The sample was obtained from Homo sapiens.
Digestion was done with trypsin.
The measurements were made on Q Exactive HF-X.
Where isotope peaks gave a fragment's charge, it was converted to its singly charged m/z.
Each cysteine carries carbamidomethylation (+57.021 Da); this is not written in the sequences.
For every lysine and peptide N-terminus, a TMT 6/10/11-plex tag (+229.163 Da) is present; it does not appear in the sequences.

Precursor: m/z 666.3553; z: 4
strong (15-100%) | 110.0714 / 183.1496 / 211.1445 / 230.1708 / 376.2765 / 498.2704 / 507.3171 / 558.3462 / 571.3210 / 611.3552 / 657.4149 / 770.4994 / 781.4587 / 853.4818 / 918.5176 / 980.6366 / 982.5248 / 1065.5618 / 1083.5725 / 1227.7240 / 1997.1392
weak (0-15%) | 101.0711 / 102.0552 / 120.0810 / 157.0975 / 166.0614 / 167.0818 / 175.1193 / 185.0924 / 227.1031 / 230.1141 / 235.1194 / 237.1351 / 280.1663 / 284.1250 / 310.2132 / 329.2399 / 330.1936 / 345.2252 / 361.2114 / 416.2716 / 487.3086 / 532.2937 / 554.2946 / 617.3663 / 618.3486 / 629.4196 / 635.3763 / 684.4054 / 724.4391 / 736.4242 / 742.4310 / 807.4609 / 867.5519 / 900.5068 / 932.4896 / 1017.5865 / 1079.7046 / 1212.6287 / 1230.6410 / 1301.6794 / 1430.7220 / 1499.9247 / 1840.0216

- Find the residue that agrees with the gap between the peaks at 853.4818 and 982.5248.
  That is a gap of 129.0430, so it matches glutamate (E) (residue mass 129.0426).

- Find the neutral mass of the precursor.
  Subtract 1.00728 from the m/z and multiply the result by 4: 2661.392 Da.

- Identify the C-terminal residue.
  K, lysine.

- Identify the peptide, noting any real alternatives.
  1. MHILEETFAEPSLQATQMK: secure

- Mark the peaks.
  y1+ +K = 376.2765, y2+ +M = 507.3171, y3+ +Q = 635.3763, y4+ +T = 736.4242, y5+ +A = 807.4609, b1+ +M = 361.2114, b2+ +H = 498.2704, b3+ +I = 611.3552, b4+ +L = 724.4391, b5+ +E = 853.4818, b6+ +E = 982.5248, b7+ +T = 1083.5725, b8+ +F = 1230.6410, b9+ +A = 1301.6794, b10+ +E = 1430.7220, y3-H2O+ = 617.3663, y3-NH3+ = 618.3486, b7-H2O+ = 1065.5618, b8-H2O+ = 1212.6287, imm(Q) = 101.0711, imm(E) = 102.0552, imm(H) = 110.0714, imm(F) = 120.0810, whole tag = 230.1708

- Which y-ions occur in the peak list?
  y1, y2, y3, y4 and y5.

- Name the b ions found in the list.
  b1, b2, b3, b4, b5, b6, b7, b8, b9 and b10.